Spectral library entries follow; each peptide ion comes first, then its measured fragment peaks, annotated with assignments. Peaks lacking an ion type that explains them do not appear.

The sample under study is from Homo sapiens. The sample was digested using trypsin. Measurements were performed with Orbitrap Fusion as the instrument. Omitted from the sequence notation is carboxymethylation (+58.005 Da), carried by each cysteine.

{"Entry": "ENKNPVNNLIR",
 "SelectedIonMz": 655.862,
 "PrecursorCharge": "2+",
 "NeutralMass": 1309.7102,
 "msms": [[825.50, 999, "y_7"], [939.54, 373, "y_8"], [175.12, 219, "y_1"], [486.24, 140, "b_4"], [468.22, 135, "b_4-H2O"], [646.86, 132, "precursor-H2O^2"], [728.45, 111, "y_6"], [629.38, 79, "y_5"], [354.18, 66, "b_3-H2O"]]}
Conf.: near certain